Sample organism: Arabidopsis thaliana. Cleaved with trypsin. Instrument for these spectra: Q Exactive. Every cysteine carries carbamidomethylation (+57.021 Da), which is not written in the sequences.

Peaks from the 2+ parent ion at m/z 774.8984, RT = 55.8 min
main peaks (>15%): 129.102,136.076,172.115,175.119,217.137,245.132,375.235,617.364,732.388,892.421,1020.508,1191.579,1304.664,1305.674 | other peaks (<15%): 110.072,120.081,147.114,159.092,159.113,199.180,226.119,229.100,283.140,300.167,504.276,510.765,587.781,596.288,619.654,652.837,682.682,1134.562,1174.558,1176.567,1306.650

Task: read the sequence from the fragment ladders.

Precursor: m/z 774.8984; charge: 2+; neutral mass: 1547.782 Da.

y ladder, starting at 19.018 for water plus a proton, read from the C-terminus:
y1 175.119: +156.101 = R
y3 375.235: +200.116 = possibly L/I + S, or T + V (order not shown)
y4 504.276: +129.041 = E
y5 617.364: +113.088 = L/I
y6 732.388: +115.024 = D
y7 892.421: +160.033 = C(+57.02)
y8 1020.508: +128.087 = K
y9 1134.562: +114.054 = N
y10 1191.579: +57.017 = G
y11 1304.664: +113.085 = L/I
Last y ion to whole peptide (MH+): 244.13 = possibly F + P, or L/I + M (order not shown)

The b series goes from the N-terminus, and its starting value is a proton (1.007):
b2 245.132: +244.125 = possibly F + P, or L/I + M (order not shown)
b? 1174.558: +929.426 = a gap, left open
From the last b ion to the whole peptide (MH+, less water): 356.22 = a gap, left open

Result: [gap 244.125]LGNKCDLE[gap 200.116]R, incomplete where a mass is shown. L is written for L/I.

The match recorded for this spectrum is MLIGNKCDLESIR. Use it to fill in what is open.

- ML: calculated 244.125, observed 244.125
- SI: calculated 200.116, observed 200.116
Peptide mass: 1547.780 Da (calculated).

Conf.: very high, 99%
Peaks accounted for:
mz,ion
217.137,a2
1191.579,y10
892.421,y7
245.132,b2
617.364,y5
175.119,y1
732.388,y6
1305.674,y11 isotope
1020.508,y8
375.235,y3
1304.664,y11
1174.558,b10
1134.562,y9
652.837,y11 2+
504.276,y4
596.288,y10 2+
510.765,y8 2+
587.781,b10 2+
300.167,int(GNK)